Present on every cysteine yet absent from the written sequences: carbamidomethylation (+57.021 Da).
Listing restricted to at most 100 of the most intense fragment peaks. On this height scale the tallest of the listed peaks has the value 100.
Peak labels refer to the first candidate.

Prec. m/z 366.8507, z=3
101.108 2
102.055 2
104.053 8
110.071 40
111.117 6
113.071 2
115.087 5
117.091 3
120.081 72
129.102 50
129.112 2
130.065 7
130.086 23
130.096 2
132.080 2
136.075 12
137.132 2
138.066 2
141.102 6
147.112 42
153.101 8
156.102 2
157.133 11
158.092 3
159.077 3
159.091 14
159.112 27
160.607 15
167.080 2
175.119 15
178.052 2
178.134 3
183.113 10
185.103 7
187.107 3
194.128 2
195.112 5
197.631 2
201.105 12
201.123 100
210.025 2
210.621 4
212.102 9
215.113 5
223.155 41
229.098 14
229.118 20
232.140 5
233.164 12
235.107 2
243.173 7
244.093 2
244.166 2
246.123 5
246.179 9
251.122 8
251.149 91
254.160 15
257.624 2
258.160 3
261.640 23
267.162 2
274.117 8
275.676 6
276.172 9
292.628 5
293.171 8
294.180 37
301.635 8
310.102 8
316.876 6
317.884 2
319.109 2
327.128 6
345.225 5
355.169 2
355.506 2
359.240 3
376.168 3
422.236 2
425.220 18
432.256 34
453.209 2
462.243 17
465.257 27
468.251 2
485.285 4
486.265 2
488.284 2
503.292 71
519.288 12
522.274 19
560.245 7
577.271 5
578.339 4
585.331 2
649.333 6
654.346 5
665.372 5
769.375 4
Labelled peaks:
* 147.112 = y1
* 294.180 = y2
* 425.220 = y3
* 522.274 = y4
* 261.640 = y4++
* 251.149 = b2
* 462.243 = b4
* 577.271 = b5
* 129.102 = y1-H2O
* 130.086 = y1-NH3
* 276.172 = y2-H2O
* 560.245 = b5-NH3
* 223.155 = a2
* 327.128 = int. PND
* 376.168 = int. PMF
* 101.108 = imm(K)
* 104.053 = imm(M)
* 110.071 = imm(H)
* 120.081 = imm(F)
Likeliest peptide: HLPNDPMFK
Certainty: confident, 99%
Mods: none; Formula: C50H75N13O13S; Monoisotopic mass: 1097.5328 Da; Mass error: -2.3 ppm; Share of listed intensity explained: 43%; Bond coverage: 6 of 8; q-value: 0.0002; Residues whose order the peaks leave open: H1-L2, P3-N4

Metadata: Organisms in this study: Homo sapiens and Mus musculus. The sample: material: iPSC-derived cardiomyocytes; time: day 105 of differentiation; extract: mitochondria-enriched protein extract. Proteolysis was carried out with trypsin. The mass spectrometer used for acquisition was Q Exactive.